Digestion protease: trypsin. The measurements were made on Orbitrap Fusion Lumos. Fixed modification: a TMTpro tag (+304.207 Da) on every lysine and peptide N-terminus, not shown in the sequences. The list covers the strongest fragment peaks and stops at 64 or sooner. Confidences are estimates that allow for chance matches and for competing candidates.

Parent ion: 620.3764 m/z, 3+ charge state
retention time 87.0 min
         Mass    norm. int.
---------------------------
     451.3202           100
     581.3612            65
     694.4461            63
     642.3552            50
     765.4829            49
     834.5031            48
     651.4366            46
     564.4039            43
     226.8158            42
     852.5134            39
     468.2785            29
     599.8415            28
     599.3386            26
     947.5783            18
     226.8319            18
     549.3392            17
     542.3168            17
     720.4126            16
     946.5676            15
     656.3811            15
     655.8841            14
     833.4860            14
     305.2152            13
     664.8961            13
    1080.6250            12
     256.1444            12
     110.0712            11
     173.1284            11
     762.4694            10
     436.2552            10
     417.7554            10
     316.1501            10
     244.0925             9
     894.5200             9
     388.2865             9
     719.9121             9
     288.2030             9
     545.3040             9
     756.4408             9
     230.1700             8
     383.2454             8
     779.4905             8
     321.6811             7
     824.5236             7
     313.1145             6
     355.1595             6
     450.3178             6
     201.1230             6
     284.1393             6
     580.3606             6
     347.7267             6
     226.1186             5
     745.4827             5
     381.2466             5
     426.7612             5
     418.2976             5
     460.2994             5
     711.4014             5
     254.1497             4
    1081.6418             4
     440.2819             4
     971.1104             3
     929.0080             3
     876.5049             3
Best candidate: YLLASLDQSLK
Posterior probability: 0.75
Runners-up: YLIASLDQSLK 0.25
Observed mass: 1858.107 Da
Assigned peaks (first sequence): int(SL-CO) = 173.1284, int(SL) = 201.1230, int(DQ) = 244.0925, whole tag = 305.2152, int(SLD) = 316.1501, y4-H2O^2 = 381.2466, a1 = 440.2819, y1 = 451.3202, b1 = 468.2785, y2 = 564.4039, b2 = 581.3612, y3 = 651.4366, b3 = 694.4461, y4-NH3 = 762.4694, b4 = 765.4829, y4 = 779.4905, a5 = 824.5236, b5-H2O = 834.5031, b5 = 852.5134, y5-H2O = 876.5049, y5 = 894.5200, b7 = 1080.6250